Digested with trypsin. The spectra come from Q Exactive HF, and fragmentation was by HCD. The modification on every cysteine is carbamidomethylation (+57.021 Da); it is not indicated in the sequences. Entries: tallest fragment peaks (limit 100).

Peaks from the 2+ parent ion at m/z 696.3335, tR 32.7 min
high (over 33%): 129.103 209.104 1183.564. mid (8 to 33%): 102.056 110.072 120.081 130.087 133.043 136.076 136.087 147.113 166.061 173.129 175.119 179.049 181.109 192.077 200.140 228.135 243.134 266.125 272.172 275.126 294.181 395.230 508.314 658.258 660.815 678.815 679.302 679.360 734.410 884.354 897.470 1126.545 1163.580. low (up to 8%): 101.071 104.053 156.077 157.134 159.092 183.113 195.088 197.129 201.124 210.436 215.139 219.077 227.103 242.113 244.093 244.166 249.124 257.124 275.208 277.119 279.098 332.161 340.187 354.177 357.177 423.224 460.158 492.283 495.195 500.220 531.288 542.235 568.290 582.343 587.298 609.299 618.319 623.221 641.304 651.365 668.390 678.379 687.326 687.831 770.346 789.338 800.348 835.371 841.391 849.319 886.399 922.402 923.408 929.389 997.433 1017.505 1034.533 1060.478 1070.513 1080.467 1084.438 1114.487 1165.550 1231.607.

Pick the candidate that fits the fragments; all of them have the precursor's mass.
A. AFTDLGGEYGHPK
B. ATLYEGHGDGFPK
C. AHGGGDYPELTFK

C - AHGGGDYPELTFK. Matched b and y ions per candidate: 3 for A, 3 for B and 15 for C.

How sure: 99%
Peak assignments:
m/z 147.11: y1
m/z 294.18: y2
m/z 395.23: y3
m/z 508.31: y4
m/z 734.41: y6
m/z 897.47: y7
m/z 1126.55: y10
m/z 1183.56: y11
m/z 660.82: y12^2
m/z 209.10: b2
m/z 266.13: b3
m/z 495.20: b6
m/z 658.26: b7
m/z 884.35: b9
m/z 997.43: b10
m/z 129.10: y1-H2O
m/z 130.09: y1-NH3
m/z 1165.55: y11-H2O
m/z 1080.47: b11-H2O
m/z 181.11: a2
m/z 687.33: parent-H2O^2
m/z 195.09: int. HG
m/z 197.13: int. LT-H2O
m/z 215.14: int. LT
m/z 227.10: int. PE
m/z 243.13: int. EL
m/z 249.12: int. TF
m/z 279.10: int. DY
m/z 340.19: int. PEL
m/z 102.06: E immonium
m/z 110.07: H immonium
m/z 120.08: F immonium
m/z 136.08: Y immonium
Another precursor seems to contribute: HEFQVEMTCSGCSGAVER, charge 3, m/z 695.29; its peaks: y1 175.12, y5 531.29, b4 542.24, y6 618.32, b5 641.30, b6 770.35, y8 835.37, y9 922.40